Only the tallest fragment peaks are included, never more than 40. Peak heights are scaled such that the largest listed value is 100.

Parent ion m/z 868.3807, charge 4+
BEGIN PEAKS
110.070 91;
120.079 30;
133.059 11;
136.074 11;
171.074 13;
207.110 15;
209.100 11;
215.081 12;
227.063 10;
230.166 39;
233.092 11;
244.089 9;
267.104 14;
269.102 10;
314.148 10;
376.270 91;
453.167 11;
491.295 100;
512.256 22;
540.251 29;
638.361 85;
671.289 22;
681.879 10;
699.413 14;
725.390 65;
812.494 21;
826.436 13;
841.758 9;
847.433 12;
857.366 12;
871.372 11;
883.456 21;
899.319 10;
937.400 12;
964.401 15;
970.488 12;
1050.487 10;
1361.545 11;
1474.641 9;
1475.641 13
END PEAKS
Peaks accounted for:
376.270 y1
491.295 y2
638.361 y3
725.390 y4
826.436 y5
883.456 y6
970.488 y7
233.092 b2
540.251 b5
671.289 b6
857.366 b7
1361.545 b11
1474.641 b12
215.081 b2-H2O
314.148 b3-H2O
512.256 a5
209.100 internal AH
244.089 internal DQ
267.104 internal HE
269.102 internal HM
453.167 internal HEAD
110.070 imm(H)
120.079 imm(F)
230.166 tag ion
1475.641 b12+i
Top candidate: MTVAHMWFDNQIHEADTTEDQSGTSFDK[TMT6plex], probability 0.90
PTMs: a TMT 6/10/11-plex tag on K28 | Explained intensity: 80% | Backbone bonds with an ion: 13 of 27 | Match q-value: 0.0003 | Source protein: Sodium/potassium-transporting ATPase subunit alpha-3 (Atp1a3, Q6PIC6) | Position in protein: 376-403 | Taxon: Mus musculus | Observed mass: 3469.494 Da | Residues the ladder does not order: M1-T2, V3-H5, F8-Q11, H13-Q21

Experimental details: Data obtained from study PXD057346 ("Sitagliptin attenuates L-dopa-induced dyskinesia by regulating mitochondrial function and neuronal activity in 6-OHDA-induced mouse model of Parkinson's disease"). Source species: Mus musculus. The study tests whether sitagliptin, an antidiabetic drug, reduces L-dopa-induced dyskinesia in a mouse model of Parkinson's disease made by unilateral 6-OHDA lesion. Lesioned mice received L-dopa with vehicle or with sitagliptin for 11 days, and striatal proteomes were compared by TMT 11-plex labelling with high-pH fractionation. Recorded for this sample: run type: fraction series; material: striatum; mixed conditions: vehicle + L-dopa and sitagliptin + L-dopa; fraction: fraction 09. Digested with trypsin. Fragmentation by HCD; spectra measured on Orbitrap Exploris 240.